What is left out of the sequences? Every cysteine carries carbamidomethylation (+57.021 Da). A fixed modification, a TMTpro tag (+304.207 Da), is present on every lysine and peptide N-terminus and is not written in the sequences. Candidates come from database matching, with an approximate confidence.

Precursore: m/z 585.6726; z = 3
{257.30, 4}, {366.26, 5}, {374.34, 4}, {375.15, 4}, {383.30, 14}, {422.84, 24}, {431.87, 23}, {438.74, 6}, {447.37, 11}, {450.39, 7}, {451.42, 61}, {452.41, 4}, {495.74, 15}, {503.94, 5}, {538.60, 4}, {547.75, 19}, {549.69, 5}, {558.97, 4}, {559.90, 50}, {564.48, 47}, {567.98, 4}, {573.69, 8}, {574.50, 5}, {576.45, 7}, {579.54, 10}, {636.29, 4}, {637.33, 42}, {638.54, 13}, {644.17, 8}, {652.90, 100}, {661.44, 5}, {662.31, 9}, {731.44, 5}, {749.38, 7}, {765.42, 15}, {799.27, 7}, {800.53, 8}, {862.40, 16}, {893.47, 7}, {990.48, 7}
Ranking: {"NTAASLQQWK": "99%"}
Mods: only the fixed ones; Elemental formula: C66[13C]14H129N17[15N]4O22; Calculated mass: 1753.9972 Da; Mass error: -0.7 ppm; Bond coverage: 6 of 9; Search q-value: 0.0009; Precursor neutral mass: 1753.996 Da
Assigned peaks: 366.26 = b5-18(2+), 375.15 = b5(2+), 383.30 = y3(2+), 422.84 = b6-18(2+), 431.87 = b6(2+), 447.37 = y4(2+), 451.42 = y1, 452.41 = y1 13C, 495.74 = b7(2+), 503.94 = y5(2+), 547.75 = y6(2+), 559.90 = b8(2+), 579.54 = precursor-18(3+), 637.33 = y2, 652.90 = b9(2+), 662.31 = b4, 731.44 = b5-18, 749.38 = b5, 765.42 = y3, 862.40 = b6, 893.47 = y4, 990.48 = b7

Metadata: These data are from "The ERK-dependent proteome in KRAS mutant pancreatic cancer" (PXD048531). Sample species: Homo sapiens. Recorded for this sample: material: cultured cells; health: pancreatic ductal adenocarcinoma (KRAS mutant); extract: total peptides (global proteome); multiplexed conditions: SCH772984 1 uM vs vehicle (DMSO), 1 h and 24 h; fraction: 15. Proteolytic enzyme: trypsin. Fragment spectra were generated by CID and measured on Orbitrap Fusion Lumos. Fragment m/z values are accurate only to about 0.5.